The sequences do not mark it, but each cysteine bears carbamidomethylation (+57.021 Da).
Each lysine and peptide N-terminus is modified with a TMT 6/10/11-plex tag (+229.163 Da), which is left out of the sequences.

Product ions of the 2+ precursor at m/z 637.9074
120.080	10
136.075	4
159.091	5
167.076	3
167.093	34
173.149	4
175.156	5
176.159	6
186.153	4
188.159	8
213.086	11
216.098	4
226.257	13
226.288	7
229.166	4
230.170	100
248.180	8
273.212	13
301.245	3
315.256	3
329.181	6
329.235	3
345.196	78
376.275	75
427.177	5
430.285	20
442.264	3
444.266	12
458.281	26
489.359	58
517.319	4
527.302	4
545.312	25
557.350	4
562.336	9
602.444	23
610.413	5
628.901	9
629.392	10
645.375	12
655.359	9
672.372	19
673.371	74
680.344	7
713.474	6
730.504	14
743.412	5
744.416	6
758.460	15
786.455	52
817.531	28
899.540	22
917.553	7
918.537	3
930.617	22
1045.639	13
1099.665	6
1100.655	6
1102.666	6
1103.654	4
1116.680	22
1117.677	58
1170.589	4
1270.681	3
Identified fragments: 376.275 -> y_1, 489.359 -> y_2, 602.444 -> y_3, 730.504 -> y_4, 817.531 -> y_5, 930.617 -> y_6, 345.196 -> b_1, 458.281 -> b_2, 545.312 -> b_3, 673.371 -> b_4, 786.455 -> b_5, 899.540 -> b_6, 713.474 -> y_4-NH3, 527.302 -> b_3-H2O, 655.359 -> b_4-H2O, 430.285 -> a_2, 517.319 -> a_3, 645.375 -> a_4, 758.460 -> a_5, 628.901 -> p-H2O++, 629.392 -> p-NH3++, 216.098 -> internal-SQ, 329.181 -> internal-LSQ, 442.264 -> internal-LSQI, 230.170 -> intact tag
What it could be:
1) DLSQILK 99%
Mods: only the fixed ones
Theoretical neutral mass: 1273.8011 Da
Precursor mass error: -0.7 ppm
Bonds covered: 6 of 6
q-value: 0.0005

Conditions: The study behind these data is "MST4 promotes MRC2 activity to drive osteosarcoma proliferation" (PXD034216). The sample originates from Homo sapiens. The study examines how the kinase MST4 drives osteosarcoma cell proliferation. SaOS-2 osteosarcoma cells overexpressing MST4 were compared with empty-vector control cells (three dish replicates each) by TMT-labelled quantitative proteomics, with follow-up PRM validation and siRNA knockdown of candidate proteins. Experimental condition: strain: SaOS-2; material: osteosarcoma cells; tmt mix: MST4 overexpression and empty vector control, three replicates each. The digest was prepared with trypsin. Data were collected with HCD fragmentation on Orbitrap Fusion.